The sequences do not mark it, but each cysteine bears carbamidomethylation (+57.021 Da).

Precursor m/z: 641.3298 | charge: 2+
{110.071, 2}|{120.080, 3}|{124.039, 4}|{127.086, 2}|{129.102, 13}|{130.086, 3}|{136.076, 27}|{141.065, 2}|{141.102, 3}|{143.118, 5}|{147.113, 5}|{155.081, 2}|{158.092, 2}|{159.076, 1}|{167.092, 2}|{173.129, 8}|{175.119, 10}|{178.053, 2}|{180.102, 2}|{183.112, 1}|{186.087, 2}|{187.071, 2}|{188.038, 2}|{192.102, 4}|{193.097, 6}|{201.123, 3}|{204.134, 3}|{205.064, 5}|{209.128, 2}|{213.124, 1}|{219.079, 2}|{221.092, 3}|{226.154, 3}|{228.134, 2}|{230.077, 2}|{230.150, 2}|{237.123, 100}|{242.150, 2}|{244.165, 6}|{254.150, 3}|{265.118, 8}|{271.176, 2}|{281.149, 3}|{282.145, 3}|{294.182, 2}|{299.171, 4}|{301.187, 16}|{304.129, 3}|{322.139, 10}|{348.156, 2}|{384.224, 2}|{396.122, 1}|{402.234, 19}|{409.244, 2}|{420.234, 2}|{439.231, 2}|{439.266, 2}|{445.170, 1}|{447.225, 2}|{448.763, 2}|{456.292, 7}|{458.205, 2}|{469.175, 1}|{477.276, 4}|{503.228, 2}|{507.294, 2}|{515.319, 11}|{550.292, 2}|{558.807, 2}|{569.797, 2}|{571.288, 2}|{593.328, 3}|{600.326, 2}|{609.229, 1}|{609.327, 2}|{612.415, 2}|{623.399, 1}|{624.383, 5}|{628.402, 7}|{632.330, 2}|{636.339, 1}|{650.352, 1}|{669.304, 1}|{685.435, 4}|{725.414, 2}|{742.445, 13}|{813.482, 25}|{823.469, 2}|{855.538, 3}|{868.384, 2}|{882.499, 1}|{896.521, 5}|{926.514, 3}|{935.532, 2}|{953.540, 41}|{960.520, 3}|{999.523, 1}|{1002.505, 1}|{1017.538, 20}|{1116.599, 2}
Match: TYGM[+15.9949]ANLLTGPK
ID confidence: almost certain, 99%
PTMs: oxidation on M4
Calculated monoisotopic mass: 1280.6435 Da
From protein: Synaptic vesicle membrane protein VAT-1 homolog (VAT1, Q99536)
Location: 284-295
Residues the ladder does not order: T1-Y2
Ions assigned: internal GP-CO 127.086; y1-H2O 129.102; y1-NH3 130.086; imm. Y 136.076; internal TG-H2O 141.065; y1 147.113; internal GP 155.081; internal AN-CO 158.092; internal TG 159.076; internal AN 186.087; internal YG-CO 193.097; internal GM[+15.9949] 205.064; internal M[+15.9949]A 219.079; internal YG 221.092; y2-H2O 226.154; internal NL 228.134; a2 237.123; y2 244.165; b2 265.118; internal ANL 299.171; y3 301.187; b3-H2O 304.129; b3 322.139; y4-H2O 384.224; y4 402.234; b4 469.175; y5 515.319; p-CH4SO^2 609.327; y6 628.402; y7-NH3 725.414; y7 742.445; y8 813.482; y9-CH4SO 896.521; y10-CH4SO 953.540; y9 960.520; y10-H2O 999.523; y10 1017.538; y11-CH4SO 1116.599

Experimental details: This one is from Homo sapiens. Recorded for this sample: clinical group: histologically normal; time: adult; material: B cells; extract: SDS-PAGE gel protein fractionation; method: gel fractionation, LTQ Orbitrap Elite; fraction: 23. The spectra were recorded with HCD fragmentation.